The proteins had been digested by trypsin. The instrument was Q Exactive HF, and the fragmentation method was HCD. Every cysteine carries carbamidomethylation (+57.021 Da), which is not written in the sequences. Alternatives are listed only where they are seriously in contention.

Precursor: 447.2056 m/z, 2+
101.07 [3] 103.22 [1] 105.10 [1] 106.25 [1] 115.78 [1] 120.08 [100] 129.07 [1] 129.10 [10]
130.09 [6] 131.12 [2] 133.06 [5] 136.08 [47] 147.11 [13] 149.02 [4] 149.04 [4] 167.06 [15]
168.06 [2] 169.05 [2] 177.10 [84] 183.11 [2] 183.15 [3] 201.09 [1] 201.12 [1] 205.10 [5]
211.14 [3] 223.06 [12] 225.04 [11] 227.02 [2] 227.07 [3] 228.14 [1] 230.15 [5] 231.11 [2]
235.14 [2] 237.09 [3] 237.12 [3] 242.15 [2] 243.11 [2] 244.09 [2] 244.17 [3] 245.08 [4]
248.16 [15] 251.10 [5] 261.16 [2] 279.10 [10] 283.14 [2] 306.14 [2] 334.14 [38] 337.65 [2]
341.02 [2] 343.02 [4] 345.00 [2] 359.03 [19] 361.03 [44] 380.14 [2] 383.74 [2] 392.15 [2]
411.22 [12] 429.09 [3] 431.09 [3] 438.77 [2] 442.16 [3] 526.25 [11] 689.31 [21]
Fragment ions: 147.11: y1, 248.16: y2, 411.22: y3, 526.25: y4, 689.31: y5, 205.10: b2, 129.10: y1-H2O, 130.09: y1-NH3, 230.15: y2-H2O, 177.10: a2, 251.10: internal YD-CO, 279.10: internal YD, 380.14: internal DYT, 442.16: internal YDY, 120.08: Imm-F, 136.08: Imm-Y
Putative peptide: GFYDYTK (98%)
Modifications: none; Calculated mass: 892.3967 Da; Error: -0.0 ppm; Cleavages seen: 5 of 6; Neutral mass: 892.397 Da; Order not shown by the fragments: G1-F2